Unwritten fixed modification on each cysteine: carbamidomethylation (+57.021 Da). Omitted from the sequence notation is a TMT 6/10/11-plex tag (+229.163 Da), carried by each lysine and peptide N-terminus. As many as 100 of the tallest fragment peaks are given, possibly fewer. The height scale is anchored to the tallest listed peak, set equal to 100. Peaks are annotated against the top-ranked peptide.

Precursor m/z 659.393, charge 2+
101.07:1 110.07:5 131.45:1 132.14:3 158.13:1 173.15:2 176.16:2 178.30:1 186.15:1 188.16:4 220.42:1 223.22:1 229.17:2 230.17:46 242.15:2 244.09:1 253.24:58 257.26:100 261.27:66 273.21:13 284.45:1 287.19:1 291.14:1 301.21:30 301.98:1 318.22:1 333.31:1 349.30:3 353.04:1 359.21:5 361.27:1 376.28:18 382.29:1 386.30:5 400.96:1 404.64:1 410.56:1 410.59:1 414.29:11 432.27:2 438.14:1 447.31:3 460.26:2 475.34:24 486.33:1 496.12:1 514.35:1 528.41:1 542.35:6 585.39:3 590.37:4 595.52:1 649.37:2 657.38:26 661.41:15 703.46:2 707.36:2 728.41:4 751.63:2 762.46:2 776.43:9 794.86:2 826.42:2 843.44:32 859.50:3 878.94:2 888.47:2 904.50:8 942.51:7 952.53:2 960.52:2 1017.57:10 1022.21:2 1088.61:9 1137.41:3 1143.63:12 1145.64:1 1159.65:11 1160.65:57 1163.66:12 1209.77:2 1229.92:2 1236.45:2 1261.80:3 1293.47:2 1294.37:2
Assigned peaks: 376.28 [y1]; 475.34 [y2]; 590.37 [y3]; 661.41 [y4]; 776.43 [y5]; 904.50 [y6]; 1017.57 [y7]; 301.21 [b1]; 414.29 [b2]; 542.35 [b3]; 657.38 [b4]; 728.41 [b5]; 843.44 [b6]; 942.51 [b7]; 826.42 [b6-NH3]; 273.21 [a1]; 386.30 [a2]; 514.35 [a3]; 101.07 [imm(Q)]; 230.17 [whole tag]
Suggested sequence: AIQDADVK 99%
Modifications: only the fixed ones; Chemical formula: C52[13C]8H102N12[15N]2O18; Calculated mass: 1316.7706 Da; Share of listed intensity explained: 39%; Bonds covered: 7 of 7; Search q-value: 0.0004; Protein's organism: Mytilus galloprovincialis; Measured neutral mass: 1316.771 Da; Residues the ladder does not order: none

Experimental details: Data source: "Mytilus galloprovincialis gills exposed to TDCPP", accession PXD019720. Source species: Mytilus galloprovincialis. Experimental condition: run type: fraction series; material: gills; mixed conditions: control, solvent control (acetone) and TDCPP 10 µg/L at 7 and 28 days; extract: high pH reversed-phase peptide fraction; fraction: fraction 3. Protease used: trypsin. MS used: LTQ Orbitrap Elite.